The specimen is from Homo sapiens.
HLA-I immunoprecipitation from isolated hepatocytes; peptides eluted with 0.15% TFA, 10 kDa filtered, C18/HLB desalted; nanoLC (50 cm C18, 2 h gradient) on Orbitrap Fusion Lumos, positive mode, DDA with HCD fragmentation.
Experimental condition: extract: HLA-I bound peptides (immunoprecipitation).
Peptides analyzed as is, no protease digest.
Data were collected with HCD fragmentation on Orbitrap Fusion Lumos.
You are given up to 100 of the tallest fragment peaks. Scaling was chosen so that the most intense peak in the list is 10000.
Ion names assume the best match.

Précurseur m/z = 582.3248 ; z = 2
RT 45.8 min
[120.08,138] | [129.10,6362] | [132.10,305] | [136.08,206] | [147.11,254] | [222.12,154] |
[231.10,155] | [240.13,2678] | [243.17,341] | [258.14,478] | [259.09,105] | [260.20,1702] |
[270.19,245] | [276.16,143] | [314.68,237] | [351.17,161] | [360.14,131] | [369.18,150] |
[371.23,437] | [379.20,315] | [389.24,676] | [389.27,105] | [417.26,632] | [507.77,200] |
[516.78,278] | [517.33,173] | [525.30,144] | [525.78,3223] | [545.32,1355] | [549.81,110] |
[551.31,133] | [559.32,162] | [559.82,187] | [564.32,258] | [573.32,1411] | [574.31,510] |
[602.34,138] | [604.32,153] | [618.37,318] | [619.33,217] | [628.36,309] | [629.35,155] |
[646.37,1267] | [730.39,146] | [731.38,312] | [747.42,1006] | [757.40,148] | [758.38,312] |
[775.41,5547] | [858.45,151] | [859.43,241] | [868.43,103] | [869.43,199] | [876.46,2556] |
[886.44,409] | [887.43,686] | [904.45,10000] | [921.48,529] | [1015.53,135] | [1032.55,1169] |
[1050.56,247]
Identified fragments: 120.08 imm. F, 132.10 y1, 231.10 int TE, 240.13 int EK-H2O, 243.17 y2-NH3, 258.14 int EK, 259.09 int EE, 260.20 y2, 270.19 b2, 314.68 b5-H2O++, 360.14 int TEE, 371.23 y3-H2O, 379.20 b6-H2O++, 389.24 y3, 389.27 a3, 417.26 b3, 507.77 b8-H2O++, 516.78 b8++, 517.33 a4, 545.32 b4, 573.32 prec-H2O++, 618.37 a5, 619.33 y5, 628.36 b5-H2O, 646.37 b5, 747.42 a6, 757.40 b6-H2O, 758.38 b6-NH3, 775.41 b6, 876.46 a7, 886.44 b7-H2O, 887.43 b7-NH3, 904.45 b7, 1015.53 b8-NH3, 1032.55 b8
Sequences that fit:
1) RLFQTEEKI, firm
Formula: C52H86N14O16 | Calculated monoisotopic mass: 1162.6346 Da | Precursor mass error: +0.4 ppm | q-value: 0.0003 | Protein: Zinc finger CCCH-type with G patch domain-containing protein (ZGPAT, Q8N5A5) | Protein positions: 458-466 | Organism: Homo sapiens | Residues whose order the peaks leave open: R1-L2